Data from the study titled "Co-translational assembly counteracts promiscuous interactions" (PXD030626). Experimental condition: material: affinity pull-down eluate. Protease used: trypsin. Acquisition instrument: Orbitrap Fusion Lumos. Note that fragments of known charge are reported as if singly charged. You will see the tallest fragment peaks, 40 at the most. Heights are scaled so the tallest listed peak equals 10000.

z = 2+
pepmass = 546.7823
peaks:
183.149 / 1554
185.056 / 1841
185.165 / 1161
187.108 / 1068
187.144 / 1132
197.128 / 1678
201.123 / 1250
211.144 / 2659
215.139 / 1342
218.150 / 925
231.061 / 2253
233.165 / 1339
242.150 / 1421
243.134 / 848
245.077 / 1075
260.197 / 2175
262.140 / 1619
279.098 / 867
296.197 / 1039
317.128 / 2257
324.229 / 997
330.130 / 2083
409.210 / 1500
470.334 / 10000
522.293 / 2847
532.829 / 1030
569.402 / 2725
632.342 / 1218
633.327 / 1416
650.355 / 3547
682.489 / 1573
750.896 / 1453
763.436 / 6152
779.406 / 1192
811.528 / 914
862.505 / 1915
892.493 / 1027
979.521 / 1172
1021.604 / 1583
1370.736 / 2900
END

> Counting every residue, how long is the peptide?
A total of 9 residues.

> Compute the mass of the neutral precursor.
By the relation M = (m/z − 1.00728) × 2, M is 1091.550 Da.

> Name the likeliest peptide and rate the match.
DDVLQLFDK
Match probability: 99%

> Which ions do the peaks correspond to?
763.44 y6, 650.36 y5, 522.29 y4, 231.06 b2, 330.13 b3, 862.51 y7, 262.14 y2, 409.21 y3, 633.33 y5-NH3, 632.34 y5-H2O

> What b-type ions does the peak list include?
b2 and b3.

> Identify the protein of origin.
GTPase-activating protein BEM3 (BEM3, P32873), residues 664 to 672.

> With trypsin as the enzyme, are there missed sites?
No site was missed.

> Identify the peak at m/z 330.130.
m/z 330.130 is b3: the first 3 residues (DDV), charge 1+.